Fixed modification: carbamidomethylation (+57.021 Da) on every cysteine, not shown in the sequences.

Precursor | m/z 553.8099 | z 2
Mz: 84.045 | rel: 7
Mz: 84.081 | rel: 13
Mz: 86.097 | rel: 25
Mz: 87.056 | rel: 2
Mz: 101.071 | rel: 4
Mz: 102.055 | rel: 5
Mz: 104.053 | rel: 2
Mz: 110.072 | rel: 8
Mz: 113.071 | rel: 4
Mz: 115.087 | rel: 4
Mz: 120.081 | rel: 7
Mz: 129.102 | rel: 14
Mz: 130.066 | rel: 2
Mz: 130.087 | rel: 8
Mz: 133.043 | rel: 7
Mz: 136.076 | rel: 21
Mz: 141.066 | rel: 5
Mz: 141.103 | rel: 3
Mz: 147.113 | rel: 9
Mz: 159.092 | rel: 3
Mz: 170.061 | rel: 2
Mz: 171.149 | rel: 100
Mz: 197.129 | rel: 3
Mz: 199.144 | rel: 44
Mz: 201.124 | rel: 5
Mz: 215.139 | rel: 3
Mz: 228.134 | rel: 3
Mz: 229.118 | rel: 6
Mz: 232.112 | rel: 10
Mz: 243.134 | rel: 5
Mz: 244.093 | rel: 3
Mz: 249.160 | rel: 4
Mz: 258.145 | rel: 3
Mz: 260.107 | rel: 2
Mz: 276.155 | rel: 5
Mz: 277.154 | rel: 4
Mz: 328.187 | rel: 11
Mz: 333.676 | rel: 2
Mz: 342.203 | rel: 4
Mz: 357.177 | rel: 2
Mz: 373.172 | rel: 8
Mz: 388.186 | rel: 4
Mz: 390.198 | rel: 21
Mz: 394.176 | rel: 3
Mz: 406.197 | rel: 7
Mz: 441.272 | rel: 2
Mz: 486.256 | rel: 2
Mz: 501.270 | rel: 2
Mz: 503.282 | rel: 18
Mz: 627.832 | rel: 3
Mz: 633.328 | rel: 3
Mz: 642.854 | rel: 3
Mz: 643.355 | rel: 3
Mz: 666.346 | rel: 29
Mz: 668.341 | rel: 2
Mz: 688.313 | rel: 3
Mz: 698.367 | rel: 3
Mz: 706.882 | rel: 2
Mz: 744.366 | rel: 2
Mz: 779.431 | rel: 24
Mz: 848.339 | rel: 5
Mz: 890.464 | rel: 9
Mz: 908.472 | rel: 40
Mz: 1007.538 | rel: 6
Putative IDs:
  VVELYLNEK, probability 0.99
PTMs: none | Chemical formula: C51H83N11O16 | Precursor mass error: +3.0 ppm | Explained intensity: 83% | Source protein: Paired amphipathic helix protein Sin3b (SIN3B, O75182) | Location: 909-917 | Organism: Homo sapiens | Precursor neutral mass: 1105.605 Da | Residues whose order the peaks leave open: none
Fragment ions:
a2: 171.149
b2: 199.144
y7: 908.472
y5: 666.346
L/I immonium: 86.097
y6: 779.431
y3: 390.198
Y immonium: 136.076
y4: 503.282
y1-H2O: 129.102
K-NH3 immonium: 84.081
b3: 328.187
y7-H2O: 890.464
y1: 147.113
y3-NH3: 373.172
y1-NH3: 130.087
E-H2O immonium: 84.045
internal ELY: 406.197
internal VE: 229.118
y8: 1007.538
internal VE-CO: 201.124
E immonium: 102.055
internal EL: 243.134
y2: 276.155
internal ELY-H2O: 388.186
internal LY: 277.154
internal VEL: 342.203
internal LY-CO: 249.160
y2-H2O: 258.145
internal EL-CO: 215.139
internal NE: 244.093
internal LN: 228.134
internal LNE: 357.177
y4-NH3: 486.256
y5 2+: 333.676
b4: 441.272
N immonium: 87.056

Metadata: Derived from Homo sapiens. The sample: strain: U2OS; treatment: hydroxyurea; time: 24 h; extract: His10-SUMO-2 conjugate purification (denaturing). Enzymatic digestion was performed using trypsin. Precursors were fragmented using HCD.